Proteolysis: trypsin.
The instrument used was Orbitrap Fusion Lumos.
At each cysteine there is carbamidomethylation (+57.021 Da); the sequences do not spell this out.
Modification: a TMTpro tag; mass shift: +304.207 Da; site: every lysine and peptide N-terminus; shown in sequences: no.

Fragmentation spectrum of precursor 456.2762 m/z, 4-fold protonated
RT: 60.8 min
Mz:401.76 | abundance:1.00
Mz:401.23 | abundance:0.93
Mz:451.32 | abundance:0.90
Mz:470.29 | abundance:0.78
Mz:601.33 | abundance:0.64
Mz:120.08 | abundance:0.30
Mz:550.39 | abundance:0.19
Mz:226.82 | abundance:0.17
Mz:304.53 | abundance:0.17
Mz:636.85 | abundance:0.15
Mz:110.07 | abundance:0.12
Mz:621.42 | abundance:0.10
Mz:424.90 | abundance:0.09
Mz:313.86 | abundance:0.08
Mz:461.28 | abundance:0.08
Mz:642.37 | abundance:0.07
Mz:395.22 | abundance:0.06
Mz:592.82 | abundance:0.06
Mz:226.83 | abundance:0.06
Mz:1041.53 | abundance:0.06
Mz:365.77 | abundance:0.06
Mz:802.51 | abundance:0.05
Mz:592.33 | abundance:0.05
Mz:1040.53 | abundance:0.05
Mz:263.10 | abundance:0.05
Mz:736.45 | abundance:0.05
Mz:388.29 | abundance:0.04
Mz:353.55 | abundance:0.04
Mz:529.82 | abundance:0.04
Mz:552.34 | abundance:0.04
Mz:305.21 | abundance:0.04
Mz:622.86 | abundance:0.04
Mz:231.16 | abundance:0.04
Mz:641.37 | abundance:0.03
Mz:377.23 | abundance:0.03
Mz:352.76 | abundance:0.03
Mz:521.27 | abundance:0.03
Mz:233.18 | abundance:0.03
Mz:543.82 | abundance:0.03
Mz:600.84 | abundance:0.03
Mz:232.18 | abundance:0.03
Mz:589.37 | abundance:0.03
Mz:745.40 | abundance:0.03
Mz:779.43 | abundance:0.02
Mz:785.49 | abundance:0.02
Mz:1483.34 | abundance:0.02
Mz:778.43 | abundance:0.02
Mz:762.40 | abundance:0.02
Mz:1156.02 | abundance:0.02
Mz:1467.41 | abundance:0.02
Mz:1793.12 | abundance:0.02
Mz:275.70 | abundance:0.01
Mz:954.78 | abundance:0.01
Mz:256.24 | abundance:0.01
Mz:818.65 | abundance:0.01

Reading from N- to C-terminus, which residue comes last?
Lysine, symbol K.

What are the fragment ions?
{"110.07": "immonium H", "120.08": "immonium F", "231.16": "b1++", "263.10": "int(FD)", "275.70": "y2++", "305.21": "cleaved tag", "313.86": "b5+++", "401.23": "b7+++", "401.76": "b4++", "424.90": "b8+++", "451.32": "y1", "461.28": "b5-H2O++", "470.29": "b5++", "543.82": "b6++", "550.39": "y2", "592.33": "b7-H2O++", "592.82": "b7-NH3++", "601.33": "b7++", "621.42": "y3", "636.85": "b8++", "736.45": "y4", "785.49": "b4-NH3", "802.51": "b4"}

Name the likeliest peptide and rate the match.
RILDHFDAVK (0.99)

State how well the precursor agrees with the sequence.
Calculated m/z: 456.2762; error: -0.1 ppm.

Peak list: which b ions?
b1, b4, b5, b6, b7 and b8.

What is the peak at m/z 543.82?
For m/z 543.82, the assignment is b6++: the first 6 residues (RILDHF), charge 2+.

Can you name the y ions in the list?
y1, y2, y3 and y4.